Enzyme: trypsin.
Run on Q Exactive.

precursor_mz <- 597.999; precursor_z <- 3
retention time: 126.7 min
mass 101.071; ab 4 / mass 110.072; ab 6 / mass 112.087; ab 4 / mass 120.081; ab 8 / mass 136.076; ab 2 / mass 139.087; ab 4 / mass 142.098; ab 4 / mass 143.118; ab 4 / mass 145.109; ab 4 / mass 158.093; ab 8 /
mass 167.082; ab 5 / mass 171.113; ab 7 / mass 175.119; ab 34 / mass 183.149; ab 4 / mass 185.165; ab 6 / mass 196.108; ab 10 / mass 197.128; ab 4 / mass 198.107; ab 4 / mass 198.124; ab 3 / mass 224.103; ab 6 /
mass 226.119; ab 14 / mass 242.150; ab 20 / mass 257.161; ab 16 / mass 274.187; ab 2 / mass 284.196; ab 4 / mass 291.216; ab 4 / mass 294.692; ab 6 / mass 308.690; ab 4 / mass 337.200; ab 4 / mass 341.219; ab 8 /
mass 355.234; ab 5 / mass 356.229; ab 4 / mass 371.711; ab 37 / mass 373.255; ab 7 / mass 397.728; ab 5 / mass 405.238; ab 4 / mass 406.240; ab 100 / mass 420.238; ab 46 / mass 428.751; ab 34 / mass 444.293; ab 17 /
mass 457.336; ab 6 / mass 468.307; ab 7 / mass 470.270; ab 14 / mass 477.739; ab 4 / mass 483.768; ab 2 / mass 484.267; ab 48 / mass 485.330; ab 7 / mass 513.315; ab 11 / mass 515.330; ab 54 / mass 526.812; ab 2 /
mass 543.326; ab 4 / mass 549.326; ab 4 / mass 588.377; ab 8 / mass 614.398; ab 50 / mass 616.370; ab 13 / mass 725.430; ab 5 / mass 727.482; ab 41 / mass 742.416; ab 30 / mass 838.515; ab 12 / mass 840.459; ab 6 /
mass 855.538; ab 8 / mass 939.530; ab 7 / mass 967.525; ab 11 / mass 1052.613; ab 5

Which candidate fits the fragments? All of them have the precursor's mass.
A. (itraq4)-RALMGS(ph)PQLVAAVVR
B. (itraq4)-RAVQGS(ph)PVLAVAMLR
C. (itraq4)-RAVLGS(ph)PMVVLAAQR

A, (itraq4)-RALMGS(ph)PQLVAAVVR. Number of matched b and y ions: 12 for A, 1 for B and 1 for C.

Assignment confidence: very strong
What each peak is: [(515.33, "y5"), (614.40, "y6"), (484.27, "b8-H3PO4 2+"), (420.24, "b7-H3PO4 2+"), (727.48, "y7"), (371.71, "b6-H3PO4 2+"), (175.12, "y1"), (742.42, "b6-H3PO4"), (242.15, "internal QL"), (444.29, "y4"), (257.16, "y2-NH3"), (226.12, "internal PQ"), (616.37, "b4"), (838.52, "y8-NH3"), (967.53, "b8-H3PO4"), (341.22, "internal QLV"), (855.54, "y8"), (158.09, "y1-NH3"), (588.38, "a4"), (171.11, "internal VA"), (468.31, "b3-NH3"), (485.33, "b3"), (373.26, "y3"), (457.34, "a3"), (355.23, "internal LVAA"), (356.23, "y3-NH3"), (112.09, "imm. R-NH3"), (101.07, "imm. Q"), (145.11, "intact tag"), (143.12, "internal VA-CO"), (337.20, "b5 2+"), (308.69, "b4 2+"), (284.20, "internal LVA"), (198.12, "internal PQ-CO"), (274.19, "y2")]